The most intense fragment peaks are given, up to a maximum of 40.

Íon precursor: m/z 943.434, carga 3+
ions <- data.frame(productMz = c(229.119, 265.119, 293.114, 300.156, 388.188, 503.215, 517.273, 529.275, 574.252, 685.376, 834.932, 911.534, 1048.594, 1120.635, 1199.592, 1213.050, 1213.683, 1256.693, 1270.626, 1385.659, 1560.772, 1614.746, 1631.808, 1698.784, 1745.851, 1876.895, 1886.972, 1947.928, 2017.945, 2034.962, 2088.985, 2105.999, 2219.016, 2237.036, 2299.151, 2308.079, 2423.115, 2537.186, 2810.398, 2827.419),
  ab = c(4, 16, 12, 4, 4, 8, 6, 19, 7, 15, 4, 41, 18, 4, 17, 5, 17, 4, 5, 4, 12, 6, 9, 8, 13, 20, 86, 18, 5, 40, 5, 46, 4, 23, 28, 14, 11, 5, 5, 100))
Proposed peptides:
- EYLDAMASAMNASC[Carbamidomethyl]GHAHPALIAAAER (99%)
Chemical formula: C118H186N36O39S3 | Intensity explained: 51% | Residues the ladder does not order: E1-Y2, S13-G15, H16-A17, P19-I22, A23-R27
Fragment assignments:
m/z 517.27: y5
m/z 911.53: y9
m/z 1048.59: y10
m/z 1256.69: y12
m/z 1560.77: y15
m/z 1631.81: y16
m/z 1745.85: y17
m/z 1876.90: y18
m/z 1947.93: y19
m/z 2034.96: y20
m/z 2106.00: y21
m/z 2237.04: y22
m/z 2308.08: y23
m/z 2423.12: y24
m/z 293.11: b2
m/z 2017.95: y20-NH3
m/z 2088.99: y21-NH3
m/z 2219.02: y22-H2O
m/z 388.19: b3-H2O
m/z 503.22: b4-H2O
m/z 574.25: b5-H2O
m/z 265.12: a2
m/z 229.12: int(LD)
m/z 300.16: int(LDA)

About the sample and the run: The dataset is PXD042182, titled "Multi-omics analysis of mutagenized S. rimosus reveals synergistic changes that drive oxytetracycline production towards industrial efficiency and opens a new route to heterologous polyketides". This one is from Streptomyces rimosus subsp. rimosus. Conditions of this sample: material: cells. For digestion, trypsin was used. Tandem mass spectra were obtained on Q Exactive HF. Fragment peaks have been charge-reduced to 1+ wherever their charge could be determined.